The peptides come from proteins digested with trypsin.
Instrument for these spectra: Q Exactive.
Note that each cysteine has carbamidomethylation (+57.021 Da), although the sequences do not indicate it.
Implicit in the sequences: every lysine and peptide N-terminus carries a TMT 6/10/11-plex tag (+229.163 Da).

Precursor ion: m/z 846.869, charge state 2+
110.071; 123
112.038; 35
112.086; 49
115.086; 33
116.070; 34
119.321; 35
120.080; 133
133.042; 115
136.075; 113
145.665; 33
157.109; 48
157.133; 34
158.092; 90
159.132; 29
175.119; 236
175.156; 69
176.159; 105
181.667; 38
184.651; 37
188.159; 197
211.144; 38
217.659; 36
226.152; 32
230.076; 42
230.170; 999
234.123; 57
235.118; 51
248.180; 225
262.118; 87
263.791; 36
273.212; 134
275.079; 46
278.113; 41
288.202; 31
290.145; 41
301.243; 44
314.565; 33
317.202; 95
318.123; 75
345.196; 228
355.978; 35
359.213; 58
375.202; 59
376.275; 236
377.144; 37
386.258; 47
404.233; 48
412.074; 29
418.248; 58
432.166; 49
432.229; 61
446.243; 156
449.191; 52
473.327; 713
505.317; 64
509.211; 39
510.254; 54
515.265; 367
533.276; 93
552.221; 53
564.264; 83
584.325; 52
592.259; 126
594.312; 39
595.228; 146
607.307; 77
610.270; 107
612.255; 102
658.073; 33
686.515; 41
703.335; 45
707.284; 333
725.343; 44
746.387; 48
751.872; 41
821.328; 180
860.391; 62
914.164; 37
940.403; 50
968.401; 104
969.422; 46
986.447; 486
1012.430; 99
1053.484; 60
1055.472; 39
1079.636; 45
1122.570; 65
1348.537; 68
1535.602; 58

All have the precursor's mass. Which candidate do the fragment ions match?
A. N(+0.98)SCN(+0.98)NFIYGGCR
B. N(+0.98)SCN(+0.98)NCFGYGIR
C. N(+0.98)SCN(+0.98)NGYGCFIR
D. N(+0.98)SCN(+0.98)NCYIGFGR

Pick A, N(+0.98)SCN(+0.98)NFIYGGCR.

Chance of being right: 0.99
Assigned peaks:
  112.086 Imm-R-NH3
  120.080 Imm-F
  133.042 Imm-C(cam)
  136.075 Imm-Y
  157.109 y1-H2O
  158.092 y1-NH3
  175.119 y1
  230.170 intact tag
  275.079 int(GGC)
  278.113 int(YGG)
  317.202 a1
  318.123 y2-NH3
  345.196 b1
  375.202 int(NFI)
  377.144 int(N(+0.98)NF)
  404.233 a2
  432.166 y4-NH3
  432.229 b2
  449.191 y4
  564.264 a3
  592.259 b3
  595.228 y5-NH3
  612.255 y5
  707.284 b4
  725.343 y6
  821.328 b5
  940.403 a6
  968.401 b6
  969.422 y8-NH3
  986.447 y8
  1348.537 y11